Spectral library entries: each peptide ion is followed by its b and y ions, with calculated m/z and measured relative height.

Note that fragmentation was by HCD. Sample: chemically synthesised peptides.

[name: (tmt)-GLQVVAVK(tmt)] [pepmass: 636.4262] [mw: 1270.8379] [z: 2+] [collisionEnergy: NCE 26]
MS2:
(627.40 100.0) b4; (546.38 95.0) y3;
(376.28 87.0) y1; (645.45 87.0) y4;
(528.33 74.0) b3; (726.47 73.0) b5;
(797.51 55.0) b6; (896.58 55.0) b7;
(400.28 54.0) b2; (744.52 50.0) y5;
(872.58 49.0) y6; (475.34 41.0) y2;
(287.19 24.0) b1; (985.66 14.0) y7

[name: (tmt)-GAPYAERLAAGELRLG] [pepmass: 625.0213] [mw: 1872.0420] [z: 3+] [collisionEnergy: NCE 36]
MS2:
(708.38 100.0) b12++; (458.31 73.0) y4;
(644.37 30.0) y6; (528.32 28.0) y10++;
(786.45 28.0) y8; (487.77 25.0) b7++;
(715.41 24.0) y7; (899.53 24.0) y9;
(689.38 23.0) b5; (618.34 18.0) b4;
(615.35 15.0) b10++; (643.86 15.0) b11++;
(764.92 14.0) b13++; (818.42 14.0) b6;
(189.12 12.0) y2; (358.23 12.0) b2;
(579.83 10.0) b9++; (592.84 7.0) y11++;
(758.42 6.0) y14++; (544.31 3.0) b8++;
(287.19 2.0) b1

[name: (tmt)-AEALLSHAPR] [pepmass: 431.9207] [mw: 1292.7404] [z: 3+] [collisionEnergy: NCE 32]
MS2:
(614.37 100.0) b4; (501.29 91.0) b3;
(567.30 80.0) y5; (240.64 45.0) y4++;
(343.21 45.0) y3; (480.27 44.0) y4;
(284.15 30.0) y5++; (272.17 21.0) y2;
(430.25 21.0) b2; (680.38 20.0) y6;
(727.46 18.0) b5; (814.49 16.0) b6;
(175.12 12.0) y1; (340.70 5.0) y6++;
(301.21 4.0) b1; (476.28 4.0) b7++

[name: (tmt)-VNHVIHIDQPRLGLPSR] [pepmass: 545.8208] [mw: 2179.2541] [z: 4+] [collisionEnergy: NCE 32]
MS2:
(694.89 100.0) y12++; (580.34 93.5) b3;
(290.67 80.4) b3++; (751.43 73.9) y13++;
(512.31 67.4) y9++; (626.36 58.7) y11++;
(340.21 54.3) b4++; (463.60 52.2) y12+++;
(642.39 43.5) y6; (443.28 32.6) b2;
(569.82 30.4) y10++; (175.12 21.7) y1;
(501.29 21.7) y13+++; (679.41 19.6) b4;
(570.33 17.4) b13+++; (465.28 15.2) b6++;
(579.34 15.2) b8++; (792.49 15.2) b5;
(534.31 10.9) y14+++; (396.75 8.7) b5++;
(529.31 8.7) y5; (669.39 6.5) b16+++;
(800.97 6.5) y14++; (359.20 4.3) y3;
(448.28 4.3) y8++; (608.03 4.3) b14+++;
(329.24 2.2) b1; (521.82 2.2) b7++

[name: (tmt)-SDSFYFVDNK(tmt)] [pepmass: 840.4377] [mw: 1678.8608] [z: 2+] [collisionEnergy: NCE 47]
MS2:
(432.23 100.0) b2; (519.26 61.0) b3;
(666.33 36.0) b4; (317.20 20.0) b1;
(490.32 18.0) y2; (829.39 14.0) b5;
(376.28 12.0) y1; (605.35 5.0) y3;
(976.46 3.0) b6; (704.41 2.0) y4;
(851.48 2.0) y5

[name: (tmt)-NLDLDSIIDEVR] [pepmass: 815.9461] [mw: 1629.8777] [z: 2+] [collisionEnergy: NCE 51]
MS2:
(175.12 100.0) y1; (572.32 79.0) b3;
(274.19 70.0) y2; (344.21 69.0) b1;
(800.44 42.0) b5; (403.23 33.0) y3;
(457.30 19.0) b2; (887.47 12.0) b6;
(685.41 10.0) b4; (831.46 7.0) y7;
(518.26 4.0) y4; (631.34 2.0) y5;
(744.43 1.0) y6; (1059.57 1.0) y9

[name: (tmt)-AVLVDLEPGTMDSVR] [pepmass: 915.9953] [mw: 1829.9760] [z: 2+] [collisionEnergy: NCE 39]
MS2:
(400.28 100.0) b2; (301.21 96.0) b1;
(361.22 90.0) y3; (862.41 86.0) y8;
(727.46 82.0) b5; (513.36 71.0) b3;
(1104.54 48.0) y10; (969.58 39.0) b7;
(175.12 38.0) y1; (612.43 28.0) b4;
(840.54 23.0) b6; (1219.56 19.0) y11;
(1431.71 16.0) y13; (1318.63 14.0) y12;
(991.45 9.0) y9; (1530.78 9.0) y14;
(274.19 6.0) y2; (476.25 6.0) y4;
(607.29 4.0) y5; (765.36 4.0) y7;
(708.33 3.0) y6; (1470.77 2.0) b12;
(1123.66 1.0) b9

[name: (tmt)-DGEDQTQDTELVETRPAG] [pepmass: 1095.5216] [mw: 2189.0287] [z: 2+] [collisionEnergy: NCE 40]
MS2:
(646.29 100.0) b4; (501.28 68.0) y5;
(244.13 49.0) y3; (345.20 49.0) b1;
(1072.56 44.0) y10; (531.26 35.0) b3;
(774.35 32.0) b5; (1118.48 21.0) b8;
(842.47 20.0) y8; (875.39 19.0) b6;
(1348.57 16.0) b10; (402.22 15.0) b2;
(1003.45 12.0) b7; (400.23 11.0) y4;
(630.32 11.0) y6; (729.39 8.0) y7;
(1187.59 7.0) y11; (1416.70 7.0) y13;
(1544.76 7.0) y14; (971.52 6.0) y9;
(1219.53 6.0) b9; (1315.65 5.0) y12;
(1461.65 4.0) b11; (973.96 3.0) b15++;
(1845.85 3.0) y17